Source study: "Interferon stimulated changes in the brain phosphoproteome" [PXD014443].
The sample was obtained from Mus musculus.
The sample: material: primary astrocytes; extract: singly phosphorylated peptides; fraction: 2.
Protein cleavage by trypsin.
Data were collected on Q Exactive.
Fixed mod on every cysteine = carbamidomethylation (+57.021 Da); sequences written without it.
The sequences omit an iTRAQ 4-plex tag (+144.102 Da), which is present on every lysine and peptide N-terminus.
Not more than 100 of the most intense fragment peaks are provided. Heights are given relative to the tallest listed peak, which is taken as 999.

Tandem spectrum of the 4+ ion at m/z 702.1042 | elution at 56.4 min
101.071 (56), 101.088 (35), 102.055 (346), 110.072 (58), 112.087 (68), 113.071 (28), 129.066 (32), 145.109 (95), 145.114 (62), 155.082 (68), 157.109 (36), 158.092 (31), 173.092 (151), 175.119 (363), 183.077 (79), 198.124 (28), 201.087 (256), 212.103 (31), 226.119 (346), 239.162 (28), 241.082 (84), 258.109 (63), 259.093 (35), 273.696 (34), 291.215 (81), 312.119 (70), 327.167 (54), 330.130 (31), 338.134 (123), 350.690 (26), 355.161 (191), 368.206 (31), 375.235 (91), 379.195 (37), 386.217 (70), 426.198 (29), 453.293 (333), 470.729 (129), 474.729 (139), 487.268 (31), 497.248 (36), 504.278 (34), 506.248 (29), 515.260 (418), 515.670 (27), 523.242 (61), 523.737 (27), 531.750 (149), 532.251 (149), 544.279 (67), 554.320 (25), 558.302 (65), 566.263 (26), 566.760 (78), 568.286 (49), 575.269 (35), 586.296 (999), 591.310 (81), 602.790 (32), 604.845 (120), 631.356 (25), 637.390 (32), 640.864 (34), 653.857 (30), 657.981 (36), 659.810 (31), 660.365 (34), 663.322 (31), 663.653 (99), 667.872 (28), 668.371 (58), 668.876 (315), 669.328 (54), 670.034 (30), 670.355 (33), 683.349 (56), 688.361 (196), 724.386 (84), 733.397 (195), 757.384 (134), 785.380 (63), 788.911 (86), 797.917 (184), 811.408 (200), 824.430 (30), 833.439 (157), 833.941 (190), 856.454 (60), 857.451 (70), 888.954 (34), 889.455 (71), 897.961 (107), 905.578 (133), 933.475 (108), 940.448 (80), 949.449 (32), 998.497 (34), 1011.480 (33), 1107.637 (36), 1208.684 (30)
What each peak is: 175.119 y1 +R; 905.578 y5; 453.293 y5^2; 1107.637 y7 +SD; 554.320 y7^2; 1208.684 y8 +T; 604.845 y8^2; 668.876 y10^2 +GA; 733.397 y11^2 +E; 797.917 y12^2 +E; 833.439 y13^2 +A; 897.961 y14^2 +E; 933.475 y15^2 +A; 386.217 b3 +GPS; 515.260 b4 +E; 586.296 b5 +A; 683.349 b6 +P; 811.408 b7 +Q; 940.448 b8 +E; 1011.480 b9 +A; 157.109 y1-H2O; 158.092 y1-NH3; 631.356 y9-H2O^2; 660.365 y10-NH3^2; 724.386 y11-H2O^2; 788.911 y12-H2O^2; 824.430 y13-H2O^2; 888.954 y14-H2O^2; 368.206 b3-H2O; 497.248 b4-H2O; 568.286 b5-H2O; 558.302 a5; 129.066 internal GA; 155.082 internal AT-H2O; 173.092 internal AT; 183.077 internal EA-H2O; 198.124 internal PQ-CO; 201.087 internal EA; 226.119 internal PQ; 241.082 internal EE-H2O; 258.109 internal QE; 259.093 internal EE; 312.119 internal EAE-H2O; 330.130 internal EAE; 355.161 internal PQE; 426.198 internal EAPQ; 101.071 Q immonium; 102.055 E immonium; 112.087 R-NH3 immonium; 145.109 cleaved tag; 833.941 y13^2 13C; 889.455 y14-H2O^2 13C
Ranked matches:
1. GPSEAPQEAEAEEGATSDGEKKR: very strong, 99%
Formula: C107[13C]9H189N32[15N]3O45; Error: +3.1 ppm; Matched intensity: 70%; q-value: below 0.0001; Protein match: A-kinase anchor protein 12 (Akap12, Q9WTQ5); Location: 568-590; Taxon: Mus musculus; Order not shown by the fragments: G1-S3, G14-A15, S17-D18, G19-K22